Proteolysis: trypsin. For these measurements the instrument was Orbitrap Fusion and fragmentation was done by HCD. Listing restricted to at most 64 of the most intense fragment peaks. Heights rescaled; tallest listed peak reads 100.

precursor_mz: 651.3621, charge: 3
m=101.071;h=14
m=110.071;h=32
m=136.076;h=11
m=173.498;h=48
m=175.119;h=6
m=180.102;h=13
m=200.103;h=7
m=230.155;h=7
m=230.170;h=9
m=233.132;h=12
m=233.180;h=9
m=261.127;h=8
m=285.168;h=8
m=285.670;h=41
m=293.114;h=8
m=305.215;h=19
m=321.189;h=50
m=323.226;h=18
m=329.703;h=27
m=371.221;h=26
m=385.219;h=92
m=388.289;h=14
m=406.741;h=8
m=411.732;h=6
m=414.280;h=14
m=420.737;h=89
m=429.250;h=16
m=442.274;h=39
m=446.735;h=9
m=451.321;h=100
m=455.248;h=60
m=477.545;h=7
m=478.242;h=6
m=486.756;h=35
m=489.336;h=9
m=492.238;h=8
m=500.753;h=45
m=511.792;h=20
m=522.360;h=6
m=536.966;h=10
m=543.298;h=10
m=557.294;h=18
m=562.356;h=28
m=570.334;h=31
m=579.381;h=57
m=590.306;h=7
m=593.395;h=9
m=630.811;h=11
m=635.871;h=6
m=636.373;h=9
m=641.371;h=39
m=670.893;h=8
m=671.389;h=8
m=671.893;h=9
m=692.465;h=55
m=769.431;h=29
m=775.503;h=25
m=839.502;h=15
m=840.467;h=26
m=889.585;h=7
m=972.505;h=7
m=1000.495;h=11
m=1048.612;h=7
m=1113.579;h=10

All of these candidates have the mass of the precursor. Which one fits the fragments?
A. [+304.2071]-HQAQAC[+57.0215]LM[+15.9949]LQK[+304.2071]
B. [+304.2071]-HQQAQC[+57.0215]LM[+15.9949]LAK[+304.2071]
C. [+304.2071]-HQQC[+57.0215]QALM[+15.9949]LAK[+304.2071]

Answer: A ([+304.2071]-HQAQAC[+57.0215]LM[+15.9949]LQK[+304.2071]). Matched ions (b and y): 18 for A, 7 for B and 5 for C.

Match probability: 99%
Fragment ions: 101.071: immonium Q | 110.071: immonium H | 200.103: int(QA) | 233.132: int(LM[+15.9949]-28) | 261.127: int(LM[+15.9949]) | 285.670: b2(2+) | 305.215: tag ion | 321.189: b3(2+) | 385.219: b4(2+) | 411.732: b5-18(2+) | 414.280: a1 | 420.737: b5(2+) | 442.274: b1 | 451.321: y1 | 492.238: b6-17(2+) | 500.753: b6(2+) | 557.294: b7(2+) | 562.356: y2-17 | 570.334: b2 | 579.381: y2 | 630.811: b8(2+) | 641.371: b3 | 692.465: y3 | 769.431: b4 | 775.503: y4-64 | 839.502: y4 | 840.467: b5 | 972.505: a6 | 1000.495: b6 | 1048.612: y6-64 | 1113.579: b7